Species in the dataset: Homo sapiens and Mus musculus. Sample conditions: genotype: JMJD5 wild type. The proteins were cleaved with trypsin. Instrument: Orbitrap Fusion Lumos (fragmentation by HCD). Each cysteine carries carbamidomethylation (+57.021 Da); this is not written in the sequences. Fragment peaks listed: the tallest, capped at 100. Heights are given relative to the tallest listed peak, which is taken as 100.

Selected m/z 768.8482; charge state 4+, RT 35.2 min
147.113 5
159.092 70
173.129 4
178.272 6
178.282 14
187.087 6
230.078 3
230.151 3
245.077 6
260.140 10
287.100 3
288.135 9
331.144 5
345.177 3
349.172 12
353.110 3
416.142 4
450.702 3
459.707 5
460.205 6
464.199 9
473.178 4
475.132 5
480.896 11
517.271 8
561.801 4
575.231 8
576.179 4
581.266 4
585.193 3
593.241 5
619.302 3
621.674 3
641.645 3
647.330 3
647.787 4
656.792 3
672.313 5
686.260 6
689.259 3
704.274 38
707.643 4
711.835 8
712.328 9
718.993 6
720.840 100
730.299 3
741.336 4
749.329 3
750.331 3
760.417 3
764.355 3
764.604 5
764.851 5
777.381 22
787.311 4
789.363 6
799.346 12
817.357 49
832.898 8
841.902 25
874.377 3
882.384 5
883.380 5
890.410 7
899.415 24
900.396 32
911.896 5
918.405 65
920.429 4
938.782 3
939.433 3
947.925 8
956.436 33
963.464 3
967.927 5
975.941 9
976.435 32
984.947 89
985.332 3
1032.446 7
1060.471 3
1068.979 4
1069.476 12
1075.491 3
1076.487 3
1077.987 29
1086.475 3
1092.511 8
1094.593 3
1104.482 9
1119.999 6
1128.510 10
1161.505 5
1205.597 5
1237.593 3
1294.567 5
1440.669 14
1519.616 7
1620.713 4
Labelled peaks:
y1	147.11
imm. W	159.09
int(ND)	230.08
b2	230.15
int(DE)	245.08
int(TW-CO)	260.14
int(GND)	287.10
int(TW)	288.14
b3	345.18
y3	349.17
int(GNDE)	416.14
b8-H2O^2+	450.70
b8^2+	459.71
b4	460.21
y4	464.20
int(WGND)	473.18
int(DDDE)	475.13
y12^3+	480.90
b5	575.23
y5	593.24
y11^2+	672.31
b6-H2O	686.26
b6	704.27
y12-H2O^2+	711.84
y12-NH3^2+	712.33
y18^3+	718.99
y12^2+	720.84
y6	730.30
y13^2+	777.38
a7	789.36
b7-H2O	799.35
b7	817.36
y14-H2O^2+	832.90
y14^2+	841.90
y15-H2O^2+	890.41
y15^2+	899.42
b8-H2O	900.40
b8	918.41
y16-NH3^2+	947.93
y16^2+	956.44
y17-H2O^2+	975.94
y17-NH3^2+	976.44
y17^2+	984.95
y18-H2O^2+	1068.98
y18-NH3^2+	1069.48
a9	1076.49
y18^2+	1077.99
b9-H2O	1086.48
b9	1104.48
y19-NH3^2+	1120.00
y19^2+	1128.51
b10	1161.51
y12	1440.67
b13	1519.62
Interpretation: KTDDDEITWGNDELPIERTNHEDSDK (99%)
Modified residues: none; Elemental formula: C127H194N36O53; Monoisotopic mass: 3071.3592 Da; Precursor error: +1.5 ppm; Intensity explained: 82%; From protein: Tyrosine-protein phosphatase non-receptor type 13 (PTPN13, Q12923); Residues: 2143-2168; Protein's organism: Homo sapiens; Measured neutral mass: 3071.364 Da